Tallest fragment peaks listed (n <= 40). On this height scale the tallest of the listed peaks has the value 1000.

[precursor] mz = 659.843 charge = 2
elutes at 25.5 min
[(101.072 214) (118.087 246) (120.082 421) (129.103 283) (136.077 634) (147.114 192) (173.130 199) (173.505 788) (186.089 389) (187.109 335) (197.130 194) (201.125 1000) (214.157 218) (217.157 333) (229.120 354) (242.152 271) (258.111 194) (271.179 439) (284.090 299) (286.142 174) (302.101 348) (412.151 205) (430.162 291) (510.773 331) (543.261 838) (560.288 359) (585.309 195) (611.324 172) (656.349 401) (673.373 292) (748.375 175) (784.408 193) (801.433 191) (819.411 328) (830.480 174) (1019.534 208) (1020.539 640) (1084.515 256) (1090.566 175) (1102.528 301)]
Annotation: Q immonium at 101.072 | F immonium at 120.082 | y1-H2O at 129.103 | Y immonium at 136.077 | y1 at 147.114 | a2 at 201.125 | b2 at 229.120 | b3 at 286.142 | y4 at 585.309 | y5 at 748.375 | y6 at 819.411 | y9 at 1090.566
What it could be:
1. DLGTIAYYFQK (99%)
Modifications: none; Elemental formula: C63H91N13O18; Monoisotopic mass: 1317.6605 Da; Backbone bonds with an ion: 6 of 10; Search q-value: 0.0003; Specificity: one end was not made by the enzyme

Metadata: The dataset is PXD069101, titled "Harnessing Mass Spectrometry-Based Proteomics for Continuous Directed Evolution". The sample was obtained from Saccharomyces cerevisiae. Conditions of this sample: method: nano C18 LC, Orbitrap Fusion DDA, label-free. The protease here was trypsin. These are HCD spectra.